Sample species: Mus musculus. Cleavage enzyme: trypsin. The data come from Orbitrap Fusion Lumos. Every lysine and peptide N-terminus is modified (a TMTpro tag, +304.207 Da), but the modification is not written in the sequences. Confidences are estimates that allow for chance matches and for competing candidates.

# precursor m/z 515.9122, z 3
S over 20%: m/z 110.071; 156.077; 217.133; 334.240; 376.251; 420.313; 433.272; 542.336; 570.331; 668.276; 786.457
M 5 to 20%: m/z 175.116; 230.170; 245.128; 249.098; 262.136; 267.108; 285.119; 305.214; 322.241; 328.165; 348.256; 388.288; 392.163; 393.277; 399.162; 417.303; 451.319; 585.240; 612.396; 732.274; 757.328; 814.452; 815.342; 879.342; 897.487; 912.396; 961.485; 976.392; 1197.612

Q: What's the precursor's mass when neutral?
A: First m/z − 1.00728, then × 3: 1544.715 Da.

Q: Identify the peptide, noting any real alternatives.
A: AGHPFM[Oxidation]WNEH
Est. probability: 99%
Also possible: none

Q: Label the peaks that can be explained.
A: 570.331 is b3 | 110.071 is immonium H | 542.336 is a3 | 156.077 is y1 | 433.272 is b2 | 217.133 is int. PF-CO | 786.457 is a5 | 376.251 is b1 | 668.276 is y5-CH4SO | 305.214 is intact tag | 912.396 is y7-CH4SO | 245.128 is int. PF | 814.452 is b5 | 267.108 is y2-H2O | 392.163 is int. PFM[Oxidation] | 961.485 is b6 | 585.240 is y4 | 815.342 is y6-CH4SO | 399.162 is y3 | 897.487 is b6-CH4SO | 732.274 is y5 | 285.119 is y2 | 879.342 is y6 | 1197.612 is b8-CH4SO | 976.392 is y7 | 348.256 is a1

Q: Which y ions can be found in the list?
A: y1, y2, y3, y4, y5, y6 and y7.

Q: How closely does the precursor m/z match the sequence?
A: We calculate m/z 515.9125, so the error is -0.5 ppm.

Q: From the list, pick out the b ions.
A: b1, b2, b3, b5 and b6.

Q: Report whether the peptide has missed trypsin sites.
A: No site was missed.